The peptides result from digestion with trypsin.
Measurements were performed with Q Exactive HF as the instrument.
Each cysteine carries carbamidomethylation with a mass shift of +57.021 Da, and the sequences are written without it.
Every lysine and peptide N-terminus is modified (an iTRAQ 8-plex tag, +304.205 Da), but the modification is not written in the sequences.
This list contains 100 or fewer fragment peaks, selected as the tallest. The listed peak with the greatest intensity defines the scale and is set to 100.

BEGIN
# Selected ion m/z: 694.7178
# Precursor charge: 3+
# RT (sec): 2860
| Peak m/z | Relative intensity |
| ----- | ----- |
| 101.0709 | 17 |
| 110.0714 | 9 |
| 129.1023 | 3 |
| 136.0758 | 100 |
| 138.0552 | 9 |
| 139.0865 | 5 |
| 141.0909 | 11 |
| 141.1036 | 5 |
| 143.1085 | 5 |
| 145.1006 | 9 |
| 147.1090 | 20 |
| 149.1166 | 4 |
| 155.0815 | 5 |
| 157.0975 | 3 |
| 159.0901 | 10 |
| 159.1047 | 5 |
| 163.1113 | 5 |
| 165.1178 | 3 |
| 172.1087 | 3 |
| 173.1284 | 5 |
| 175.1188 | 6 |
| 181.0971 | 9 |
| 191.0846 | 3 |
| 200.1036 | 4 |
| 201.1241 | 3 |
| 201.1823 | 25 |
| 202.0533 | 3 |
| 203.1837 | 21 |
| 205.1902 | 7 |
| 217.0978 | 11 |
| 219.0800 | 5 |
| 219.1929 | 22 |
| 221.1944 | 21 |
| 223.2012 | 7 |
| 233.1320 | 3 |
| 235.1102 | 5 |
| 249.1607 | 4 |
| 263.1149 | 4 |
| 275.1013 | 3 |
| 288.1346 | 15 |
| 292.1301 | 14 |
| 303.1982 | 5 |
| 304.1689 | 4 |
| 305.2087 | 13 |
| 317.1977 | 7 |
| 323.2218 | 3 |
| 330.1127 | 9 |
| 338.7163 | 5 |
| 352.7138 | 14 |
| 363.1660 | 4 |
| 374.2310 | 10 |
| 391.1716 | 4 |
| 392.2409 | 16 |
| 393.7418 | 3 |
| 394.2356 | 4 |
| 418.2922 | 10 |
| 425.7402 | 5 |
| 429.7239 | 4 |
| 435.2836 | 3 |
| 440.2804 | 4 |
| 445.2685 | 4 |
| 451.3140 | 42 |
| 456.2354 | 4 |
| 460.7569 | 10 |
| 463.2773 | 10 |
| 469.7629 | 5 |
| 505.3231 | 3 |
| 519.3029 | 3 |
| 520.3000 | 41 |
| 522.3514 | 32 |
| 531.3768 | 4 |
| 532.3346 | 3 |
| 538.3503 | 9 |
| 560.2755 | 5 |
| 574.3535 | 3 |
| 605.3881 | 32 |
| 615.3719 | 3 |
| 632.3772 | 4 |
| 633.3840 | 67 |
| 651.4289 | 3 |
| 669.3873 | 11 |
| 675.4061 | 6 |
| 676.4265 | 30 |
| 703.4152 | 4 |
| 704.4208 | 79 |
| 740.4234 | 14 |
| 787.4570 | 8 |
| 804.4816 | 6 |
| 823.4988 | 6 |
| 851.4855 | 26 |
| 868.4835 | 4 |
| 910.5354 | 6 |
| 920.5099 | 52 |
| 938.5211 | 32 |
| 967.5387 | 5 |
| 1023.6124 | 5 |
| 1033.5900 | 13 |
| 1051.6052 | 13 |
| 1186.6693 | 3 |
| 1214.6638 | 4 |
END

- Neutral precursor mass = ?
  (m/z − 1.00728) × 3 = 2081.132 Da.

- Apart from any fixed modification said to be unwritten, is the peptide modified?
  Yes, it carries oxidation on M12.

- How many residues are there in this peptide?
  The peptide is 14 residues long.

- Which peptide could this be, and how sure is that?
  SAGLAFSLYQAM(ox)AK - secure, 99%

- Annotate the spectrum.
  451.31 -> y1 | 522.35 -> y2 | 669.39 -> y3 | 740.42 -> y4 | 868.48 -> y5 | 392.24 -> b1 | 463.28 -> b2 | 520.30 -> b3 | 633.38 -> b4 | 704.42 -> b5 | 851.49 -> b6 | 938.52 -> b7 | 1051.61 -> b8 | 1214.66 -> b9 | 505.32 -> y2-NH3 | 804.48 -> y5-CH4SO | 445.27 -> b2-H2O | 615.37 -> b4-H2O | 920.51 -> b7-H2O | 1033.59 -> b8-H2O | 435.28 -> a2 | 605.39 -> a4 | 676.43 -> a5 | 823.50 -> a6 | 1023.61 -> a8 | 1186.67 -> a9 | 172.11 -> int QA-CO | 173.13 -> int SL-CO | 191.08 -> int AM(ox)-CO | 200.10 -> int QA | 201.12 -> int SL | 219.08 -> int AM(ox) | 292.13 -> int YQ | 363.17 -> int YQA | 101.07 -> immonium Q | 136.08 -> immonium Y | 305.21 -> tag ion

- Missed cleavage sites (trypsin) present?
  None present.

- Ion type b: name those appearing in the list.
  b1, b2, b3, b4, b5, b6, b7, b8 and b9.

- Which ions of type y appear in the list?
  y1, y2, y3, y4 and y5.